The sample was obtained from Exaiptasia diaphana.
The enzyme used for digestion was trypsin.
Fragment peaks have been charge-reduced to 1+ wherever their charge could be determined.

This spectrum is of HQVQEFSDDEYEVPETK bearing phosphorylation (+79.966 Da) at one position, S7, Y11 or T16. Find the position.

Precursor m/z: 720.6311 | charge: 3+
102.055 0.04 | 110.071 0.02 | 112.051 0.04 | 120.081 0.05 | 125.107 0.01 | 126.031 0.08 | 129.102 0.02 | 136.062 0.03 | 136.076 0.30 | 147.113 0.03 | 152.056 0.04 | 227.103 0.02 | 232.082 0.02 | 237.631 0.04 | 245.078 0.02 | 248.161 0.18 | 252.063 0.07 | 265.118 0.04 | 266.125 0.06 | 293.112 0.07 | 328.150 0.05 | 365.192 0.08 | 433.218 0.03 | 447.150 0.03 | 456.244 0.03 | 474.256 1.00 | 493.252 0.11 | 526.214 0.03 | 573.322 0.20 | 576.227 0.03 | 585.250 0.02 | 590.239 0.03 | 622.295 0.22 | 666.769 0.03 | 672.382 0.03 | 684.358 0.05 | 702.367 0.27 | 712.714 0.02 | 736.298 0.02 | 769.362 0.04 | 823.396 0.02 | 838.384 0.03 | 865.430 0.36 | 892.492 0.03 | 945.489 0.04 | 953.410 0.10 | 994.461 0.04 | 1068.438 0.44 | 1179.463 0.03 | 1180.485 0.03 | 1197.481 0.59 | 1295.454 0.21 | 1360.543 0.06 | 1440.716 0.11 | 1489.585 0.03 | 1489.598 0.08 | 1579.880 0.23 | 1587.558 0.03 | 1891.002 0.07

The modification must be on S7, not on Y11, to fit y7 at 865.430, y8 at 994.461 and b10 at 1295.454. Putting the modification on S7 matches y4 at 474.256, y6 at 702.367 and y7 at 865.430; putting it on T16 does not. S7 is the modified position, so the peptide reads HQVQEFS[+79.9663]DDEYEVPETK.

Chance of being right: 99%
What each peak is: [(102.06, "immonium E"), (110.07, "immonium H"), (120.08, "immonium F"), (129.10, "y1-H2O"), (136.08, "immonium Y"), (147.11, "y1"), (227.10, "int. PE"), (237.63, "y4++"), (245.08, "int. DE"), (248.16, "y2"), (265.12, "int. EY-CO"), (266.13, "b2"), (293.11, "int. EY"), (328.15, "int. PET"), (365.19, "b3"), (433.22, "y7++"), (456.24, "y4-H2O"), (474.26, "y4"), (493.25, "b4"), (573.32, "y5"), (622.30, "b5"), (684.36, "y6-H2O"), (702.37, "y6"), (769.36, "b6"), (838.38, "b7-H3PO4"), (865.43, "y7"), (953.41, "b8-H3PO4"), (994.46, "y8"), (1068.44, "b9-H3PO4"), (1197.48, "b10-H3PO4"), (1295.45, "b10"), (1360.54, "b11-H3PO4"), (1489.59, "b12-H3PO4"), (1587.56, "b12")]